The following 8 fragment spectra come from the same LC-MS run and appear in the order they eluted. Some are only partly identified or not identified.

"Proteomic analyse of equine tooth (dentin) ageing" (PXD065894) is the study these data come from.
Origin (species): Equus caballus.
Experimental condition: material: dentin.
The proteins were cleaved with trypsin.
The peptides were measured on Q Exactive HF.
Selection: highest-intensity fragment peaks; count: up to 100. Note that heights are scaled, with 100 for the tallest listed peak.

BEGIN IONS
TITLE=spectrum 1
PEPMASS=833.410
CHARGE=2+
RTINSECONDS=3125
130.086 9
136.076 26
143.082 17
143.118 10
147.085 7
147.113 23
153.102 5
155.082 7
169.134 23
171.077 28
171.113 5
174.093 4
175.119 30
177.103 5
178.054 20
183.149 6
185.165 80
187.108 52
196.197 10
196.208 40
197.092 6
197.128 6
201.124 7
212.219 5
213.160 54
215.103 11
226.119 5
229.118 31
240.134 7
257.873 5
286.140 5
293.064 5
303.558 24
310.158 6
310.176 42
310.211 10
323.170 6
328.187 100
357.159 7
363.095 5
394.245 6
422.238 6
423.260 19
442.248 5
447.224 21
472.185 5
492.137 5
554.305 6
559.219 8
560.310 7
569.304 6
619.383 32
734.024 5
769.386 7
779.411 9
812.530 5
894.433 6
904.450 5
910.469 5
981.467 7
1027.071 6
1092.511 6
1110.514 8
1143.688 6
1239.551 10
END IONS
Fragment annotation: [(147.113, "y1"), (310.176, "y2"), (423.260, "y3"), (619.383, "y5"), (779.411, "y6"), (894.433, "y7"), (981.467, "y8"), (1110.514, "y9"), (1239.551, "y10"), (213.160, "b2"), (328.187, "b3"), (130.086, "y1-NH3"), (1092.511, "y9-H2O"), (185.165, "a2"), (169.134, "int PV-CO"), (187.108, "int DV-CO"), (197.128, "int PV"), (201.124, "int LD-CO"), (215.103, "int DV"), (229.118, "int LD"), (310.211, "int PVL"), (357.159, "int C[Carbamidomethyl]PV"), (363.095, "int SDC[Carbamidomethyl]"), (472.185, "int DC[Carbamidomethyl]PV"), (492.137, "int ESDC[Carbamidomethyl]"), (136.076, "imm. Y")]
Best candidate: VLDVEESDC[Carbamidomethyl]PVLYK
Confidence: almost certain
Chemical formula: C73H116N16O26S
Matched intensity: 61%
Source protein: Histidine-rich glycoprotein (hrg, A0A915VF08)
Location: 73-86

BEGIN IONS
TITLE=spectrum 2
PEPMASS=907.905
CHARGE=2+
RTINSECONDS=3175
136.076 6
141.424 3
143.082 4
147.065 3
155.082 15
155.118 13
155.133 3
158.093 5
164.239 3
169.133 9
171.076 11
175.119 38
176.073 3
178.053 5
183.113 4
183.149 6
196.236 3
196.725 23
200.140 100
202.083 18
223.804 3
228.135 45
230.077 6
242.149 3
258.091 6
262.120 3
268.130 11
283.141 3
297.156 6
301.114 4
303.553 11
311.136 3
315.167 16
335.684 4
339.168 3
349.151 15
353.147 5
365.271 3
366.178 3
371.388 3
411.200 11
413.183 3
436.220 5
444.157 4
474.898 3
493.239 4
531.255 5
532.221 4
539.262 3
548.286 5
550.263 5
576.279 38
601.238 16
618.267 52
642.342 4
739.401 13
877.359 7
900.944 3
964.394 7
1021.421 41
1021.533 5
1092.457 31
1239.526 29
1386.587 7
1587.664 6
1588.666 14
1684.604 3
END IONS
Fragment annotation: [(175.119, "y1"), (618.267, "y5"), (877.359, "y7"), (964.394, "y8"), (1021.421, "y9"), (1092.457, "y10"), (1239.526, "y11"), (1386.587, "y12"), (1587.664, "y14"), (228.135, "b2"), (315.167, "b3"), (576.279, "b5"), (158.093, "y1-NH3"), (601.238, "y5-NH3"), (297.156, "b3-H2O"), (411.200, "b4-H2O"), (200.140, "a2"), (548.286, "a5"), (202.083, "int SN"), (258.091, "int PC[Carbamidomethyl]"), (262.120, "int NF"), (349.151, "int SNF"), (444.157, "int PC[Carbamidomethyl]AD")]
Best candidate: [Carbamidomethyl]-AVSNFFAGSC[Carbamidomethyl]VPC[Carbamidomethyl]ADR
Confidence: more likely than not

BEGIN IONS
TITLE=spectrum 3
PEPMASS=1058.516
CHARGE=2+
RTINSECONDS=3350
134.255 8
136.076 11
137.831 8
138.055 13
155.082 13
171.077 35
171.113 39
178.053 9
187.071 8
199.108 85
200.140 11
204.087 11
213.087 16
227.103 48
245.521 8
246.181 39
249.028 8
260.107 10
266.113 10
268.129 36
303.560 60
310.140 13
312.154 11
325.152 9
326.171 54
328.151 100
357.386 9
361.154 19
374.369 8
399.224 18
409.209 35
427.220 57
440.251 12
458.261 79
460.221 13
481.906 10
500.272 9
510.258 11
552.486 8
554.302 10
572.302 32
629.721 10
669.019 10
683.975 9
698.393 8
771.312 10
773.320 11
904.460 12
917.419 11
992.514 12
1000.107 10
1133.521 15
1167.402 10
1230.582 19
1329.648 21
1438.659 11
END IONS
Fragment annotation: [(246.181, "y2"), (458.261, "y4"), (572.302, "y5"), (917.419, "y8"), (1230.582, "y11"), (1329.648, "y12"), (199.108, "b2"), (328.151, "b3"), (427.220, "b4"), (440.251, "y4-H2O"), (554.302, "y5-H2O"), (310.140, "b3-H2O"), (409.209, "b4-H2O"), (510.258, "b5-H2O"), (171.113, "a2"), (399.224, "a4"), (213.087, "int PD"), (227.103, "int PE"), (260.107, "int C[Carbamidomethyl]V"), (312.154, "int PDV"), (326.171, "int PEV"), (361.154, "int VTC[Carbamidomethyl]"), (460.221, "int VTC[Carbamidomethyl]V")]
Best candidate: TPEVTC[Carbamidomethyl]VVVDVSQ[Deamidated]ENPDVK
Confidence: highly likely
Chemical formula: C89H146N22O35S
Matched intensity: 64%

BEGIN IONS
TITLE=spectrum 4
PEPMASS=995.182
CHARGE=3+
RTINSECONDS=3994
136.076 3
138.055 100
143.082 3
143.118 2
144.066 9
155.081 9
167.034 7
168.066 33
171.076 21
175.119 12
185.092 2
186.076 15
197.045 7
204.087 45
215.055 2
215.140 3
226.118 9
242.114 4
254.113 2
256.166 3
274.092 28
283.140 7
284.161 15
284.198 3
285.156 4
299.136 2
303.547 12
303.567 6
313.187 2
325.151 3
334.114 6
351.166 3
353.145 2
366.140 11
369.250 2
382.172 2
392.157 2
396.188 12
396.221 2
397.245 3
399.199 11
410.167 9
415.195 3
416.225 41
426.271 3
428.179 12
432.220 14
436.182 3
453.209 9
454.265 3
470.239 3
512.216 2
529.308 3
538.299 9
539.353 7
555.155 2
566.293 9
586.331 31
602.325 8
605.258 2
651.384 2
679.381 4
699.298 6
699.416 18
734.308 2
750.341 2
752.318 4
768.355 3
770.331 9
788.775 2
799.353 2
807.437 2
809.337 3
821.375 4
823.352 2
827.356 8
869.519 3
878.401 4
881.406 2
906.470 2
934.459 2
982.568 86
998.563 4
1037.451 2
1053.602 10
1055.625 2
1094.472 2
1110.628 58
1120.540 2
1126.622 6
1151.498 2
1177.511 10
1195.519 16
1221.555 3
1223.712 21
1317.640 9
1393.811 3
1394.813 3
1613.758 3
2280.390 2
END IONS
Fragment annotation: [(175.119, "y1"), (416.225, "y4"), (529.308, "y5"), (586.331, "y6"), (699.416, "y7"), (869.519, "y9"), (982.568, "y10"), (1053.602, "y11"), (1110.628, "y12"), (1223.712, "y13"), (1393.811, "y15"), (155.081, "b2"), (242.114, "b3"), (299.136, "b4"), (428.179, "b5"), (699.298, "b8"), (770.331, "b9"), (827.356, "b10"), (1037.451, "b12"), (1094.472, "b13"), (1195.519, "b14"), (399.199, "y4-NH3"), (285.156, "y6-NH3^2"), (410.167, "b5-H2O"), (752.318, "b9-H2O"), (809.337, "b10-H2O"), (1177.511, "b14-H2O"), (143.082, "int P[Oxidation]G-CO"), (171.076, "int P[Oxidation]G"), (185.092, "int PS"), (226.118, "int PQ"), (283.140, "int GPQ"), (284.161, "int P[Oxidation]GI"), (284.198, "int GLL"), (325.151, "int GPP[Oxidation]G"), (396.188, "int P[Oxidation]GPQ"), (397.245, "int P[Oxidation]GIL"), (453.209, "int P[Oxidation]GPQG"), (454.265, "int P[Oxidation]GILG"), (566.293, "int P[Oxidation]GPQGL"), (1394.813, "y15 M+1")]
Best candidate: GPSGEP[Oxidation]GTAGPP[Oxidation]GTP[Oxidation]GPQGLLGAP[Oxidation]GILGLPGSR
Confidence: more likely than not

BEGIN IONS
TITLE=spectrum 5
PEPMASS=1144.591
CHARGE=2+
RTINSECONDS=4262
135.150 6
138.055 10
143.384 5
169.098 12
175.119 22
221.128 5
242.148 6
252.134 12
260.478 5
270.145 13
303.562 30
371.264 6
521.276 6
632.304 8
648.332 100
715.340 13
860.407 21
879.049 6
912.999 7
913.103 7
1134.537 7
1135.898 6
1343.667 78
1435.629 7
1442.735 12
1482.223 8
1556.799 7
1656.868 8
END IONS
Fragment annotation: [(175.119, "y1"), (648.332, "y6"), (860.407, "y8"), (1343.667, "y12"), (1442.735, "y13"), (1656.868, "y15"), (169.098, "b2"), (270.145, "b3"), (632.304, "b6"), (252.134, "b3-H2O"), (715.340, "b7-H2O"), (242.148, "a3")]
Best candidate: PATFSQTIVPIC[Carbamidomethyl]LPDSGLSER
Confidence: highly likely
Chemical formula: C100H162N26O33S
Matched intensity: 71%
Source protein: Vitamin K-dependent protein C (PROC, Q28380)
Location: 35-55

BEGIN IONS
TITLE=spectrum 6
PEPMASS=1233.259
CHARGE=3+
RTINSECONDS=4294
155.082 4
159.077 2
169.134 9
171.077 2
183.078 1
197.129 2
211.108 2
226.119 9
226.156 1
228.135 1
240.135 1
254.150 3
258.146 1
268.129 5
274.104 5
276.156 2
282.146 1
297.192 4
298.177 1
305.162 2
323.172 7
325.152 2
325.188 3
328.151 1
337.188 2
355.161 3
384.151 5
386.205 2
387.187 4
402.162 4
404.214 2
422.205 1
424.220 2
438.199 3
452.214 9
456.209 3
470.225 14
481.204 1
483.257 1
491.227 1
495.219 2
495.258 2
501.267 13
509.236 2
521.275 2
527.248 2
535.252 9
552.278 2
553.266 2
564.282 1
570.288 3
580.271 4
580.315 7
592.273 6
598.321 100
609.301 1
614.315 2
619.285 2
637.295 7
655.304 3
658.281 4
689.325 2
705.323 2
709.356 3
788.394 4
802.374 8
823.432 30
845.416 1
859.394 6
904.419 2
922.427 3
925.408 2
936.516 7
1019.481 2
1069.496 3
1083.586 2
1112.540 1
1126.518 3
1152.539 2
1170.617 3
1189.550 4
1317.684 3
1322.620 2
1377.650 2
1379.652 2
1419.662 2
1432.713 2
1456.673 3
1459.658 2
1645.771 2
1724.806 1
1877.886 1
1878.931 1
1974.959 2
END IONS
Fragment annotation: [(276.156, "y2"), (404.214, "y3"), (501.267, "y4"), (598.321, "y5"), (823.432, "y7"), (936.516, "y8"), (1083.586, "y9"), (1170.617, "y10"), (1317.684, "y11"), (1432.713, "y12"), (1974.959, "y18"), (159.077, "b2"), (274.104, "b3"), (402.162, "b5"), (655.304, "b8"), (922.427, "b11"), (1019.481, "b12"), (1189.550, "b14"), (1456.673, "b17"), (258.146, "y2-H2O"), (386.205, "y3-H2O"), (387.187, "y3-NH3"), (483.257, "y4-H2O"), (580.315, "y5-H2O"), (709.356, "y6-NH3"), (1112.540, "y21-H2O^2"), (1379.652, "y27-H2O^2"), (384.151, "b5-H2O"), (481.204, "b6-H2O"), (580.271, "b7-H2O"), (637.295, "b8-H2O"), (904.419, "b11-H2O"), (155.082, "int GP"), (169.134, "int PV-CO"), (171.077, "int P[Oxidation]G"), (197.129, "int PV"), (211.108, "int PP[Oxidation]"), (226.119, "int PQ"), (254.150, "int GPV"), (268.129, "int GPP[Oxidation]"), (282.146, "int PPS"), (323.172, "int PQP"), (325.152, "int GPP[Oxidation]G"), (325.188, "int AGPV"), (355.161, "int PQE"), (438.199, "int P[Oxidation]GPP[Oxidation]G"), (452.214, "int PPQE"), (495.258, "int FSFL"), (521.275, "int PVGPP[Oxidation]G"), (535.252, "int PP[Oxidation]GPP[Oxidation]G")]
Best candidate: TGDAGPVGPP[Oxidation]GPP[Oxidation]GPP[Oxidation]GP[Oxidation]PGPPSGGFDFSFLPQPPQEK
Confidence: less likely
Next best: TGDAGPVGPP[Oxidation]GPP[Oxidation]GP[Oxidation]PGPP[Oxidation]GPPSGGFDFSFLPQPPQEK - less likely
Positional isomers that this scan does not fully resolve.

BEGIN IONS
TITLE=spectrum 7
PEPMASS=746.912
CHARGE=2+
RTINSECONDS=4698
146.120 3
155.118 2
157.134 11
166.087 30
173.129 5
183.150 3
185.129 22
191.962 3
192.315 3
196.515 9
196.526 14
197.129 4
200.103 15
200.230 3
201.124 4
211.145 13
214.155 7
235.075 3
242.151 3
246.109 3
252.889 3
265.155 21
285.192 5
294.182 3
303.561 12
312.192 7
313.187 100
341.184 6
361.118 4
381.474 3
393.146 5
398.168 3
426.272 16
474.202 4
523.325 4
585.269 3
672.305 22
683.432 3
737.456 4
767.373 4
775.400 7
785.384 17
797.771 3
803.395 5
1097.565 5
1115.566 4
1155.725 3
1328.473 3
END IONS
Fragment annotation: [(166.087, "y1"), (265.155, "y2"), (185.129, "b2"), (313.187, "b3"), (426.272, "b4"), (523.325, "b5"), (737.456, "b7"), (1097.565, "b11-H2O"), (157.134, "a2"), (285.192, "a3"), (173.129, "int SI-CO"), (183.150, "int LP-CO"), (200.103, "int AQ"), (201.124, "int SI"), (211.145, "int LP"), (214.155, "int QL-CO"), (235.075, "int SM[Oxidation]"), (242.151, "int QL"), (246.109, "int TGS"), (294.182, "int PLT-H2O"), (312.192, "int PLT"), (393.146, "int TGSM[Oxidation]")]
Best candidate: IAQLPLTGSM[Oxidation]SIVF
Confidence: almost certain
Chemical formula: C68H113N15O20S
Matched intensity: 66%

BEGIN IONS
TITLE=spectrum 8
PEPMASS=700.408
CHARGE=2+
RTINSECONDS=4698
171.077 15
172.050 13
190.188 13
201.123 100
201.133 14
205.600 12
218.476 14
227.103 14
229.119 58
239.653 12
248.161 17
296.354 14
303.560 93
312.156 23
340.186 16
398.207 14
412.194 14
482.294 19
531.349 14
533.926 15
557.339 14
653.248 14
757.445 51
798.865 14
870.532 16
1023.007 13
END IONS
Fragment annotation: [(248.161, "y2"), (531.349, "y5"), (757.445, "y7"), (870.532, "y8"), (229.119, "b2"), (312.156, "b3-H2O"), (201.123, "a2"), (227.103, "int PE"), (340.186, "int LPE")]
Best candidate: DLTSILPELGITK
Confidence: highly likely
Chemical formula: C63H110N14O21
Matched intensity: 50%